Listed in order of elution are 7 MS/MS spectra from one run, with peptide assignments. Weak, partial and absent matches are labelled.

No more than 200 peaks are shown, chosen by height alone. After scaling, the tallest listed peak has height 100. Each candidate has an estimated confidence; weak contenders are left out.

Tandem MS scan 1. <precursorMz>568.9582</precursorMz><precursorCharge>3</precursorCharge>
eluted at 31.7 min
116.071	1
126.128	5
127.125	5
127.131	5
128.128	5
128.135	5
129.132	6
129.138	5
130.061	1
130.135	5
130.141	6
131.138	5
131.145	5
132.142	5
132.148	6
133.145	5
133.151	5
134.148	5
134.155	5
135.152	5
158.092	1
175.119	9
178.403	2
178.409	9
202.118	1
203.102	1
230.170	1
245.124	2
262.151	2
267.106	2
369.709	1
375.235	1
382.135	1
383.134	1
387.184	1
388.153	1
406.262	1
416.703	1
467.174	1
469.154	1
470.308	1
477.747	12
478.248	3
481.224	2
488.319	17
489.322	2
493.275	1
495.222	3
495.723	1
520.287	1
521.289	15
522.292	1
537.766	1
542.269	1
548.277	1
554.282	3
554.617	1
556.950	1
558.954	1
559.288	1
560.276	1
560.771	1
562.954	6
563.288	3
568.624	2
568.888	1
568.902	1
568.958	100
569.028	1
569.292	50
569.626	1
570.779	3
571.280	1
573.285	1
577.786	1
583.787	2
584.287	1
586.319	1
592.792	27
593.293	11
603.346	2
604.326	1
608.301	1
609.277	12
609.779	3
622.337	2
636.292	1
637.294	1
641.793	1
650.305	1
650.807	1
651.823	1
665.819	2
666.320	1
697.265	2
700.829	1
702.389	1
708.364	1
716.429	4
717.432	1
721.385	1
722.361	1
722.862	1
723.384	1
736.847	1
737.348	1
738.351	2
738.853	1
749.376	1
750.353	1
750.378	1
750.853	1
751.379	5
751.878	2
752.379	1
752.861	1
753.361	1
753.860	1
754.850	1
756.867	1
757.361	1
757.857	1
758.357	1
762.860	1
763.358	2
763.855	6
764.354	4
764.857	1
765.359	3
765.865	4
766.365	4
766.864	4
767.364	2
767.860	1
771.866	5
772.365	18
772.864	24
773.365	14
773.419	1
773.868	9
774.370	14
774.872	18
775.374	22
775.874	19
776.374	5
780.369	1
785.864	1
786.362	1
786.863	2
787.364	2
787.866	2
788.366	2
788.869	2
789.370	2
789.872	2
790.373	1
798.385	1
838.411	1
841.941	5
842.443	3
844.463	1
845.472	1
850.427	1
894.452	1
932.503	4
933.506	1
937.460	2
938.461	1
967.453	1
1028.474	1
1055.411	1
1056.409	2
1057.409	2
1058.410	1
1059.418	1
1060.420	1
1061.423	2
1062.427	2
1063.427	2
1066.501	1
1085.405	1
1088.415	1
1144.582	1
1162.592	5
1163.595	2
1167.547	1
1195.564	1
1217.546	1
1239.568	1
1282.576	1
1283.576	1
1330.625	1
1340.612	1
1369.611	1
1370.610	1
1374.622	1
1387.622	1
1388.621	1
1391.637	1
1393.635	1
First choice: (tmtpro)-TDTESELDLISR + a sodium ion in place of a proton (+21.982 Da) (site open) [probable, 90%]
Taxon: Homo sapiens
Neutral mass: 1703.853 Da
Peak identities:
175.12 → y1
262.15 → y2
375.24 → y3
488.32 → y4
603.35 → y5
716.43 → y6
477.75 → y8++
542.27 → y9++
592.79 → y10++
650.31 → y11++
406.26 → b1
521.29 → b2
622.34 → b3
751.38 → b4
838.41 → b5
1217.55 → b8
1330.63 → b9
158.09 → y1-NH3
245.12 → y2-NH3
470.31 → y4-H2O
586.32 → y5-NH3
850.43 → y7-NH3
937.46 → y8-NH3
1066.50 → y9-NH3
1167.55 → y10-NH3
583.79 → y10-H2O++
1282.58 → y11-NH3
641.79 → y11-NH3++
604.33 → b3-H2O
723.38 → a4
562.95 → precursor-H2O+++
568.96 → precursor+++
467.17 → int(SE(na)LD)
469.15 → int(TESE(na))
126.13 → reporter ion
127.13 → reporter ion
127.13 → reporter ion
128.13 → reporter ion
128.14 → reporter ion
129.13 → reporter ion
129.14 → reporter ion
130.14 → reporter ion
130.14 → reporter ion
131.14 → reporter ion
131.15 → reporter ion
132.14 → reporter ion
132.15 → reporter ion
133.15 → reporter ion
133.15 → reporter ion
134.15 → reporter ion
134.16 → reporter ion
135.15 → reporter ion
478.25 → y8++ iso1
489.32 → y4 iso1
522.29 → b2 iso1
563.29 → precursor-H2O+++ iso1
569.29 → precursor+++ iso1
569.63 → precursor+++ iso2
584.29 → y10-H2O++ iso1
593.29 → y10++ iso1
650.81 → y11++ iso1
717.43 → y6 iso1
752.38 → b4 iso1
938.46 → y8-NH3 iso1
1283.58 → y11-NH3 iso1

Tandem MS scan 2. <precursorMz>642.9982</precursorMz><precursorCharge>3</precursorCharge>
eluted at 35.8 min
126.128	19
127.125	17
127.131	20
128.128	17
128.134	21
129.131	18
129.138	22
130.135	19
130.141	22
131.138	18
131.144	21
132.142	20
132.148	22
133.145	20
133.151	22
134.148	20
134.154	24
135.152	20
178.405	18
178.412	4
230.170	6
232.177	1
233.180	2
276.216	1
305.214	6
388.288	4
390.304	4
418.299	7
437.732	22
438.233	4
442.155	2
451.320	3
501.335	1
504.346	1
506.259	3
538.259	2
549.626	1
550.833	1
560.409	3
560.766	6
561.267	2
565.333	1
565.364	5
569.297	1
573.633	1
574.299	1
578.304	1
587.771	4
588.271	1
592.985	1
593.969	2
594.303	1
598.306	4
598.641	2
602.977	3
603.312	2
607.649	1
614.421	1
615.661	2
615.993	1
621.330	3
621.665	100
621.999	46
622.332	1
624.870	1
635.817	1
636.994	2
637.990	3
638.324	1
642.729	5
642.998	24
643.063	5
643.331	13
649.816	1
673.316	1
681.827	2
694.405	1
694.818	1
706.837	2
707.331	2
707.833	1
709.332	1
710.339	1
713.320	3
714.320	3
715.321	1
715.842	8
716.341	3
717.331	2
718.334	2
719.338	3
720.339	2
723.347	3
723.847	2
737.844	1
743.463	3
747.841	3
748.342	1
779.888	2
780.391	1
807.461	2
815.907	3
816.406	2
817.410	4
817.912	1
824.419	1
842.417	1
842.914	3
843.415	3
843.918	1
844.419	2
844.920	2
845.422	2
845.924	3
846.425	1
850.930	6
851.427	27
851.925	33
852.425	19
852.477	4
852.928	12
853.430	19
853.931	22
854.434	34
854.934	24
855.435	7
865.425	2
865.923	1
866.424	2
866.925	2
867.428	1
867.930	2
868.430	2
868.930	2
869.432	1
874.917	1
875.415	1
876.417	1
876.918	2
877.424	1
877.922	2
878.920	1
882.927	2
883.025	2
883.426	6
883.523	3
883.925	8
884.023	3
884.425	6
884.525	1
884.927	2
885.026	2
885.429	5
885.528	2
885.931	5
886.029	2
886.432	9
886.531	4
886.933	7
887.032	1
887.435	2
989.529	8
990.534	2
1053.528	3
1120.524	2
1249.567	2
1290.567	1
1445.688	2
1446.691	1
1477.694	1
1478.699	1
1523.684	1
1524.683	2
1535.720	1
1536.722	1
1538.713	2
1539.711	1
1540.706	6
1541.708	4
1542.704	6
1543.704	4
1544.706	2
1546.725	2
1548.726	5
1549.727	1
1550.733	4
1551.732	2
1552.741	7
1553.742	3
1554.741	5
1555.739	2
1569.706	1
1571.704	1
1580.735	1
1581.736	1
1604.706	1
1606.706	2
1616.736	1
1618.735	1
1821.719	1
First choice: (tmtpro)-LM(ox)IEMDGTENK(tmtpro) plus a sodium ion in place of a proton (+21.982 Da), site not determined [possible, 40%]
Neutral mass: 1925.973 Da
Peak identities:
451.32 → y1
565.36 → y2
694.41 → y3
852.48 → y5
1120.52 → y7
560.77 → y7++
1249.57 → y8
681.83 → y9++
418.30 → b1
565.33 → b2
807.46 → b4
673.32 → y9-NH3++
1445.69 → y10-CH4SO
501.34 → b2-CH4SO
614.42 → b3-CH4SO
743.46 → b4-CH4SO
390.30 → a1
621.67 → precursor-CH4SO+++
636.99 → precursor-H2O+++
643.00 → precursor+++
305.21 → tag ion
126.13 → reporter ion
127.13 → reporter ion
127.13 → reporter ion
128.13 → reporter ion
128.13 → reporter ion
129.13 → reporter ion
129.14 → reporter ion
130.14 → reporter ion
130.14 → reporter ion
131.14 → reporter ion
131.14 → reporter ion
132.14 → reporter ion
132.15 → reporter ion
133.15 → reporter ion
133.15 → reporter ion
134.15 → reporter ion
134.15 → reporter ion
135.15 → reporter ion
561.27 → y7++ iso1
622.00 → precursor-CH4SO+++ iso1
622.33 → precursor-CH4SO+++ iso2
643.33 → precursor+++ iso1
1446.69 → y10-CH4SO iso1

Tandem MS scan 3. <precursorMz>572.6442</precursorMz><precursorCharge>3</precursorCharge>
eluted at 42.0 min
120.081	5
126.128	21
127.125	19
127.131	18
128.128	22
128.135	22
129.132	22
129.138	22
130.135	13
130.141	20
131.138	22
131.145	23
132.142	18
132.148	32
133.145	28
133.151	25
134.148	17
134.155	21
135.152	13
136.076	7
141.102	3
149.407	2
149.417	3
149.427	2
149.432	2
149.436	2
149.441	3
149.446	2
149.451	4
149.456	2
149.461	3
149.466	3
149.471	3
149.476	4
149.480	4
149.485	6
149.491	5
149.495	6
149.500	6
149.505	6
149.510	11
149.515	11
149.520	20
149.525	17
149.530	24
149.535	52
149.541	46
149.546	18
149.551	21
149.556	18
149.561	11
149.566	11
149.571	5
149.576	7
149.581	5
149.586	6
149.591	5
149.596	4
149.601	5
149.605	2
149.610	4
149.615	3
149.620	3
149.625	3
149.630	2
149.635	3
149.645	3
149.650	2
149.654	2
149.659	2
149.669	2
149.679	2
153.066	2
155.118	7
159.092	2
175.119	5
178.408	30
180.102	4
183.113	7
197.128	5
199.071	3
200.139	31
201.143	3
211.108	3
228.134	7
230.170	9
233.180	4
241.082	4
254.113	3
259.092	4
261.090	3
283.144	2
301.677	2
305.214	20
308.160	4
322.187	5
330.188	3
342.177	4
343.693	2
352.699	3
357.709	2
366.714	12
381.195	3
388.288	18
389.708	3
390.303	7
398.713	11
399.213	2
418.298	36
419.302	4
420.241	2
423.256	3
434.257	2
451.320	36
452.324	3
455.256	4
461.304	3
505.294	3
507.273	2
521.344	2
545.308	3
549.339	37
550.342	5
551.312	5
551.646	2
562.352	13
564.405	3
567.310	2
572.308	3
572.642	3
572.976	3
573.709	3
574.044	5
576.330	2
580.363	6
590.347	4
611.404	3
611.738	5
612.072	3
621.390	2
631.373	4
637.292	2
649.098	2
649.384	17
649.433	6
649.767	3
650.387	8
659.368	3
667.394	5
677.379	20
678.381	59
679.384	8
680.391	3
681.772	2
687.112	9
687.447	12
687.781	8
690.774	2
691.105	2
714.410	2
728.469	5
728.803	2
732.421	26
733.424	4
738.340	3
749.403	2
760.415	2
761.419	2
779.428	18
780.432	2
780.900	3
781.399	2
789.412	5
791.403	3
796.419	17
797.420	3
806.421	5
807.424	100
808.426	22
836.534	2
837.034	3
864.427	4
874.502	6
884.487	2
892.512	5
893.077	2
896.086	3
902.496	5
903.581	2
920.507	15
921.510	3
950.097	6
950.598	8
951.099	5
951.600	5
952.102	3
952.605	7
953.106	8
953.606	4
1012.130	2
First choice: (tmtpro)-LMEEIM(ox)S(-h2o)EK(tmtpro) [likely, 80%]; alternatively (tmtpro)-LMEEIM(ox)SE(-h2o)K(tmtpro) [unlikely, 10%]
The site of the modification is ambiguous.
Taxon: Homo sapiens
Neutral mass: 1714.911 Da
Peak identities under the best match:
451.32 → y1
580.36 → y2
649.38 → y3
796.42 → y4
398.71 → y4++
455.26 → y5++
418.30 → b1
549.34 → b2
678.38 → b3
807.42 → b4
920.51 → b5
562.35 → y2-H2O
631.37 → y3-H2O
732.42 → y4-CH4SO
366.71 → y4-CH4SO++
389.71 → y4-H2O++
423.26 → y5-CH4SO++
789.41 → b4-H2O
902.50 → b5-H2O
390.30 → a1
521.34 → a2
779.43 → a4
892.51 → a5
551.31 → precursor-CH4SO+++
572.64 → precursor+++
305.21 → tag ion
126.13 → reporter ion
127.13 → reporter ion
127.13 → reporter ion
128.13 → reporter ion
128.14 → reporter ion
129.13 → reporter ion
129.14 → reporter ion
130.14 → reporter ion
130.14 → reporter ion
131.14 → reporter ion
131.15 → reporter ion
132.14 → reporter ion
132.15 → reporter ion
133.15 → reporter ion
133.15 → reporter ion
134.15 → reporter ion
134.16 → reporter ion
135.15 → reporter ion
399.21 → y4++ iso1
419.30 → b1 iso1
452.32 → y1 iso1
550.34 → b2 iso1
551.65 → precursor-CH4SO+++ iso1
572.98 → precursor+++ iso1
650.39 → y3 iso1
679.38 → b3 iso1
680.39 → b3 iso2
733.42 → y4-CH4SO iso1
780.43 → a4 iso1
797.42 → y4 iso1
808.43 → b4 iso1
921.51 → b5 iso1

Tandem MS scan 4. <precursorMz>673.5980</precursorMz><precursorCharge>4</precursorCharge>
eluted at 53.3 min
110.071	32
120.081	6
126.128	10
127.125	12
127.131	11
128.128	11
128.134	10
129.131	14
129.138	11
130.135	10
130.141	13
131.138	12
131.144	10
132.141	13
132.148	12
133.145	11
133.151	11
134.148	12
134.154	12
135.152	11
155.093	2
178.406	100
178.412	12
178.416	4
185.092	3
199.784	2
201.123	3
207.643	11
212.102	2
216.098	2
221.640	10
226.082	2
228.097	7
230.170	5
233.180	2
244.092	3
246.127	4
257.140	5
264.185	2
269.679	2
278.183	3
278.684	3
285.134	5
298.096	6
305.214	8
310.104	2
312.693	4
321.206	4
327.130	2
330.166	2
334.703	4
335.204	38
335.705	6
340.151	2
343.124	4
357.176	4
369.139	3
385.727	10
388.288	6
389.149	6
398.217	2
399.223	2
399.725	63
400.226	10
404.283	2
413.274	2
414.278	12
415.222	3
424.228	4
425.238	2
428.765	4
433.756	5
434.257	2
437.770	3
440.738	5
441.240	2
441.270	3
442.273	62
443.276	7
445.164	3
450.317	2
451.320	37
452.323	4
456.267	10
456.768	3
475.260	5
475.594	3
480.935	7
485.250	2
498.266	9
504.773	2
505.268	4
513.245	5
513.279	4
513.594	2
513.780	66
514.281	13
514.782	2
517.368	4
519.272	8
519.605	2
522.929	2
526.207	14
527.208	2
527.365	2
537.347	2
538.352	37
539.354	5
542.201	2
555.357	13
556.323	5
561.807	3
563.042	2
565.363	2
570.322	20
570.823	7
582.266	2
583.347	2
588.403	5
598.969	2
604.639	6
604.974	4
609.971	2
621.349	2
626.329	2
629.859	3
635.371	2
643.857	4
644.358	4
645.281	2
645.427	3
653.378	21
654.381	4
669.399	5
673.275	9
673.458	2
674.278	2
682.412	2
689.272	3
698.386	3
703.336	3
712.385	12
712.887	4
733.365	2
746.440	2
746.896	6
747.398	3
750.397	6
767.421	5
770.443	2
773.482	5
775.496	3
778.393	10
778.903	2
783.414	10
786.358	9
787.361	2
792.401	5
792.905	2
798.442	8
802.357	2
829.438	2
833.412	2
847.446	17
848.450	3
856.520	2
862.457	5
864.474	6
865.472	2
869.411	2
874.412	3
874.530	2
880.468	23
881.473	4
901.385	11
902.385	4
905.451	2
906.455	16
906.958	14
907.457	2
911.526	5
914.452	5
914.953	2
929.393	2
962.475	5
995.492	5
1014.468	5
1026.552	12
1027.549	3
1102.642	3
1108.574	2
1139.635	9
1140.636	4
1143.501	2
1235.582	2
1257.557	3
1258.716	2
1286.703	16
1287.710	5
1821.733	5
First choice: (tmtpro)-HLNEIDLFHC(cam)IDP(ox)NDSK(tmtpro) [likely, 75%]
Neutral mass: 2690.363 Da
Peak identities:
451.32 → y1
538.35 → y2
269.68 → y2++
653.38 → y3
767.42 → y4
880.47 → y5
440.74 → y5++
995.49 → y6
1108.57 → y7
703.34 → y9++
833.41 → y11++
442.27 → b1
221.64 → b1++
555.36 → b2
278.18 → b2++
669.40 → b3
335.20 → b3++
798.44 → b4
399.73 → b4++
911.53 → b5
456.27 → b5++
1026.55 → b6
513.78 → b6++
1139.64 → b7
570.32 → b7++
1286.70 → b8
643.86 → b8++
712.39 → b9++
475.26 → b9+++
792.40 → b10++
906.46 → b12++
604.64 → b12+++
635.37 → y3-H2O
750.40 → y4-NH3
862.46 → y5-H2O
537.35 → b2-H2O
504.77 → b6-H2O++
505.27 → b6-NH3++
561.81 → b7-NH3++
414.28 → a1
527.37 → a2
770.44 → a4
1258.72 → a8
216.10 → int(NE-CO)
226.08 → int(NE-H2O)
228.10 → int(P(ox)N)
244.09 → int(NE)
257.14 → int(FH-CO)
285.13 → int(FH)
298.10 → int(HC(cam))
343.12 → int(DP(ox)N)
357.18 → int(LNE)
389.15 → int(C(cam)ID)
398.22 → int(LFH)
445.16 → int(FHC(cam))
513.25 → int(DLFH)
526.21 → int(HC(cam)ID)
110.07 → imm H
120.08 → imm F
305.21 → tag ion
126.13 → reporter ion
127.13 → reporter ion
127.13 → reporter ion
128.13 → reporter ion
128.13 → reporter ion
129.13 → reporter ion
129.14 → reporter ion
130.14 → reporter ion
130.14 → reporter ion
131.14 → reporter ion
131.14 → reporter ion
132.14 → reporter ion
132.15 → reporter ion
133.15 → reporter ion
133.15 → reporter ion
134.15 → reporter ion
134.15 → reporter ion
135.15 → reporter ion
278.68 → b2++ iso1
335.71 → b3++ iso1
400.23 → b4++ iso1
441.24 → y5++ iso1
443.28 → b1 iso1
452.32 → y1 iso1
456.77 → b5++ iso1
475.59 → b9+++ iso1
514.28 → b6++ iso1
514.78 → b6++ iso2
527.21 → int(HC(cam)ID) iso1
539.35 → y2 iso1
570.82 → b7++ iso1
604.97 → b12+++ iso1
644.36 → b8++ iso1
654.38 → y3 iso1
712.89 → b9++ iso1
792.91 → b10++ iso1
881.47 → y5 iso1
906.96 → b12++ iso1
907.46 → b12++ iso2
1027.55 → b6 iso1
1140.64 → b7 iso1
1287.71 → b8 iso1

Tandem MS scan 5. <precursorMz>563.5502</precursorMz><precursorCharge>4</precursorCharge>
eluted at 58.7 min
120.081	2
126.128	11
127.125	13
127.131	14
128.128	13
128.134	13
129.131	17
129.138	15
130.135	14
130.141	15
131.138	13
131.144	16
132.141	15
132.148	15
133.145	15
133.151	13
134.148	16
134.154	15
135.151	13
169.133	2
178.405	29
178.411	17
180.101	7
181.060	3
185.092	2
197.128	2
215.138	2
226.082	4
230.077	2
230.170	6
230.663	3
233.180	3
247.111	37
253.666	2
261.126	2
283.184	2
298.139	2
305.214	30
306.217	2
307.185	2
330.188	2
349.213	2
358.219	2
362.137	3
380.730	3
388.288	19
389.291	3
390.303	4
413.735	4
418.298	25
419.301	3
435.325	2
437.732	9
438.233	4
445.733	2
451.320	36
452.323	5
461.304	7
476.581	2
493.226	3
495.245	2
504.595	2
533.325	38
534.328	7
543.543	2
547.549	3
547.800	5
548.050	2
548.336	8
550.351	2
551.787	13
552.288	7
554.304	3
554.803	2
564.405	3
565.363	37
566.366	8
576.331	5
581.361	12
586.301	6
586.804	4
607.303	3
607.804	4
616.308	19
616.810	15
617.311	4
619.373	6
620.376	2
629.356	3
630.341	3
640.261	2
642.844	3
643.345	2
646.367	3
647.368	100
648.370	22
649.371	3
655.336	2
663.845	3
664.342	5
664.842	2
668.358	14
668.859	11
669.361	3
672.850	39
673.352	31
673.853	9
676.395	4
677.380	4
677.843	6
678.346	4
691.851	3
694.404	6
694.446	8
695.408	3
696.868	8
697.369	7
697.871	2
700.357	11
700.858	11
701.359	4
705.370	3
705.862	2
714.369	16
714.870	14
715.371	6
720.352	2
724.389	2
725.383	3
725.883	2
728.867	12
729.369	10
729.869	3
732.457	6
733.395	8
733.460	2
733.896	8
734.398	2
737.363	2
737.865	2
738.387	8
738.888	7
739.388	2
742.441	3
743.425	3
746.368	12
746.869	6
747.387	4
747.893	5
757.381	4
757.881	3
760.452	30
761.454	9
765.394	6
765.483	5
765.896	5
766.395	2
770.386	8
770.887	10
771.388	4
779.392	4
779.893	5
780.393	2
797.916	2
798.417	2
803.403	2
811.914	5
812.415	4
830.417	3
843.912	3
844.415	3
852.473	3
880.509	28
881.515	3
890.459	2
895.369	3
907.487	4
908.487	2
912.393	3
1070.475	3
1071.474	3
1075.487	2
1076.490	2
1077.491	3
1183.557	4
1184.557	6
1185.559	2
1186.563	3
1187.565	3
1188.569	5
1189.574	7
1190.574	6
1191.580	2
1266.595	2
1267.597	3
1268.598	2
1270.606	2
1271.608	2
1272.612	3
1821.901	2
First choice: (tmtpro)-LDNLM(ox)LELDGTENK(tmtpro) with a sodium ion in place of a proton (+21.982 Da); the site is not settled [probable, 90%]
Taxon: Homo sapiens
Neutral mass: 2250.172 Da
Peak identities:
451.32 → y1
565.36 → y2
283.18 → y2++
694.40 → y3
852.47 → y5
616.31 → y8++
672.85 → y9++
746.37 → y10++
418.30 → b1
533.33 → b2
647.37 → b3
760.45 → b4
907.49 → b5
548.34 → y2-NH3
676.40 → y3-H2O
677.38 → y3-NH3
607.30 → y8-H2O++
663.85 → y9-H2O++
664.34 → y9-NH3++
714.37 → y10-CH4SO++
737.36 → y10-H2O++
629.36 → b3-H2O
630.34 → b3-NH3
742.44 → b4-H2O
743.43 → b4-NH3
890.46 → b5-NH3
390.30 → a1
619.37 → a3
732.46 → a4
547.55 → precursor-CH4SO++++
230.08 → int(DN)
261.13 → int(LM(ox))
493.23 → int(LE(na)LD)
305.21 → tag ion
126.13 → reporter ion
127.13 → reporter ion
127.13 → reporter ion
128.13 → reporter ion
128.13 → reporter ion
129.13 → reporter ion
129.14 → reporter ion
130.14 → reporter ion
130.14 → reporter ion
131.14 → reporter ion
131.14 → reporter ion
132.14 → reporter ion
132.15 → reporter ion
133.15 → reporter ion
133.15 → reporter ion
134.15 → reporter ion
134.15 → reporter ion
135.15 → reporter ion
306.22 → tag ion iso1
419.30 → b1 iso1
452.32 → y1 iso1
534.33 → b2 iso1
547.80 → precursor-CH4SO++++ iso1
548.05 → precursor-CH4SO++++ iso2
566.37 → y2 iso1
607.80 → y8-H2O++ iso1
616.81 → y8++ iso1
617.31 → y8++ iso2
620.38 → a3 iso1
648.37 → b3 iso1
649.37 → b3 iso2
664.84 → y9-NH3++ iso1
673.35 → y9++ iso1
673.85 → y9++ iso2
695.41 → y3 iso1
714.87 → y10-CH4SO++ iso1
715.37 → y10-CH4SO++ iso2
733.46 → a4 iso1
737.87 → y10-H2O++ iso1
746.87 → y10++ iso1
761.45 → b4 iso1
908.49 → b5 iso1

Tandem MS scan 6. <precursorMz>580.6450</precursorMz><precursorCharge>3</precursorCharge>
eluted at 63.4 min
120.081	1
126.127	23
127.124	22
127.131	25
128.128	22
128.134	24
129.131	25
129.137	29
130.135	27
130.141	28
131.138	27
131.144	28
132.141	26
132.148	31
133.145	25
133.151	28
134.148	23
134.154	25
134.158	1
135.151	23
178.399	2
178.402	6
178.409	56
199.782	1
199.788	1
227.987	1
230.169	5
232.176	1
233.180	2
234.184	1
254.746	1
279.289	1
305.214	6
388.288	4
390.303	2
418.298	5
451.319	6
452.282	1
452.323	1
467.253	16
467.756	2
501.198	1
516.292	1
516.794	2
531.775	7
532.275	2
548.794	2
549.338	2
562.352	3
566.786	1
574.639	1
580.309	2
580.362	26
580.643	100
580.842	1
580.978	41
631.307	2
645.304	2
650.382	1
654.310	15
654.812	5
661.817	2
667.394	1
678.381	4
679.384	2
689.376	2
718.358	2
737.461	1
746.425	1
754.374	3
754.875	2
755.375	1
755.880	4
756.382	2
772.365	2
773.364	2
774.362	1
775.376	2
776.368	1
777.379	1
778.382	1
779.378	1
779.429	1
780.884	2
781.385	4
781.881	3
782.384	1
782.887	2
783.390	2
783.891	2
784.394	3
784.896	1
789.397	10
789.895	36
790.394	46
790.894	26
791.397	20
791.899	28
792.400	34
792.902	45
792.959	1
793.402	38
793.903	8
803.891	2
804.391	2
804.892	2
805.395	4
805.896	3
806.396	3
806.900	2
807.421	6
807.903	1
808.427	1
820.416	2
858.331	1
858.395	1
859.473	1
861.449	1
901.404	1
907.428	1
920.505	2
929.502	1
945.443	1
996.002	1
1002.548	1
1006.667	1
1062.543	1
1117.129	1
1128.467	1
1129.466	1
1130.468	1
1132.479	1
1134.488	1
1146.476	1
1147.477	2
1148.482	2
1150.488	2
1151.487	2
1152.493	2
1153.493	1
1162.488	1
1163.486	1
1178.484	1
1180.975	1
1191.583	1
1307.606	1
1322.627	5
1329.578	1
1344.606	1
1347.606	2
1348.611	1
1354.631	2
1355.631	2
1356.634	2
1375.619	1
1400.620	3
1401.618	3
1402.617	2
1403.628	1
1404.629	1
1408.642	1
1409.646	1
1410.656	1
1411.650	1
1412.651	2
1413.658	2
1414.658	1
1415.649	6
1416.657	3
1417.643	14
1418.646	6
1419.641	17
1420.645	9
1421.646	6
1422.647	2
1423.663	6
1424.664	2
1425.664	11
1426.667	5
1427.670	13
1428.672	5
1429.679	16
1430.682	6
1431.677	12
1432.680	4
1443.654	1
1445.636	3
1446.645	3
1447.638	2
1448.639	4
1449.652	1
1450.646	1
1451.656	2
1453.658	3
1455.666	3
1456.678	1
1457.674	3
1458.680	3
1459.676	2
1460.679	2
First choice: (tmtpro)-LMEEIMSEK(tmtpro), carrying a sodium ion in place of a proton (+21.982 Da) at an undetermined site [possible, 40%]
Neutral mass: 1738.913 Da
Peak identities:
451.32 → y1
689.38 → y3
820.42 → y4
467.25 → y5++
1062.54 → y6
531.78 → y6++
1191.58 → y7
1322.63 → y8
661.82 → y8++
418.30 → b1
549.34 → b2
678.38 → b3
807.42 → b4
920.51 → b5
390.30 → a1
650.38 → a3
779.43 → a4
574.64 → precursor-H2O+++
580.64 → precursor+++
305.21 → tag ion
126.13 → reporter ion
127.12 → reporter ion
127.13 → reporter ion
128.13 → reporter ion
128.13 → reporter ion
129.13 → reporter ion
129.14 → reporter ion
130.14 → reporter ion
130.14 → reporter ion
131.14 → reporter ion
131.14 → reporter ion
132.14 → reporter ion
132.15 → reporter ion
133.15 → reporter ion
133.15 → reporter ion
134.15 → reporter ion
134.15 → reporter ion
134.16 → reporter ion
135.15 → reporter ion
452.32 → y1 iso1
467.76 → y5++ iso1
532.28 → y6++ iso1
580.98 → precursor+++ iso1
679.38 → b3 iso1
808.43 → b4 iso1

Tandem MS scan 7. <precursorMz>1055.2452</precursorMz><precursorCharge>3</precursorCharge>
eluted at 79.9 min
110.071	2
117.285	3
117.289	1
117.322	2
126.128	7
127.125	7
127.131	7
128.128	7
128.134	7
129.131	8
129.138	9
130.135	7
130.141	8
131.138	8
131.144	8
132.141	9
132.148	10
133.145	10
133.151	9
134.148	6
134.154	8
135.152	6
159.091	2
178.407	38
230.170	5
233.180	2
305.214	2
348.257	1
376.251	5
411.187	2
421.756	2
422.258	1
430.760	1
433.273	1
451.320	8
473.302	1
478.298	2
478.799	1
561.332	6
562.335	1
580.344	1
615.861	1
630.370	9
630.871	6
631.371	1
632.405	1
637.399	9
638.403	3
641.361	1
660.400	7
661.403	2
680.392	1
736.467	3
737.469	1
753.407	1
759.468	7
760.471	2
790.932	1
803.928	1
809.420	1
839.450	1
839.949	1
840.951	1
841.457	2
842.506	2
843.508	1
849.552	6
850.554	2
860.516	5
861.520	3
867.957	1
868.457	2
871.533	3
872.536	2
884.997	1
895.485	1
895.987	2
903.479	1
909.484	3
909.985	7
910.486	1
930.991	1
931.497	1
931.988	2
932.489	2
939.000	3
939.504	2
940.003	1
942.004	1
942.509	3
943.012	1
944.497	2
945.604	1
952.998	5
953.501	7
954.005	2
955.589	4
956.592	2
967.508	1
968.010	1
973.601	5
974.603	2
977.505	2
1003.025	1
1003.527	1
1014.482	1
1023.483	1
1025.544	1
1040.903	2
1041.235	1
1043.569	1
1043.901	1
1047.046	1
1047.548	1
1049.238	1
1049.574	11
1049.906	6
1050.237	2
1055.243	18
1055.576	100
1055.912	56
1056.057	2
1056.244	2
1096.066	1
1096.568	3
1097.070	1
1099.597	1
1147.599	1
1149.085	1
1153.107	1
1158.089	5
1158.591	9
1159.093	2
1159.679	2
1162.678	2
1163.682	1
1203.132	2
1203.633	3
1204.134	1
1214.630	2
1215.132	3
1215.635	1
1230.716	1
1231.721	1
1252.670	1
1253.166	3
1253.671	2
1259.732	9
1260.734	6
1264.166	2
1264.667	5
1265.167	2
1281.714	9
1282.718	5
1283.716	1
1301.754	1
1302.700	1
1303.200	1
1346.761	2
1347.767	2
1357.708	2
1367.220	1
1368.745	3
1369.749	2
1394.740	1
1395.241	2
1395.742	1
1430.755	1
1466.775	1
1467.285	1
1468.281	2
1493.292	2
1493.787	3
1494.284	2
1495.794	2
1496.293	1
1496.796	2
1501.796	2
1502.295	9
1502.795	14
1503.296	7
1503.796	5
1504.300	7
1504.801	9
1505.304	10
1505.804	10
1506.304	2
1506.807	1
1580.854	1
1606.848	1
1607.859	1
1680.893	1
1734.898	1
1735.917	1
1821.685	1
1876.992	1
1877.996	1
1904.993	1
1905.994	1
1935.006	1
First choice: unknown
Neutral mass: 3162.714 Da

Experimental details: Organism(s): Homo sapiens. Cells lysed in 8 M urea/EPPS, reduced (TCEP), alkylated (iodoacetamide), methanol-chloroform precipitated, trypsin digested, TMT labelled and fractionated; analysed on Orbitrap Fusion Lumos. Digest: trypsin. Data were collected with HCD fragmentation on Orbitrap Fusion Lumos.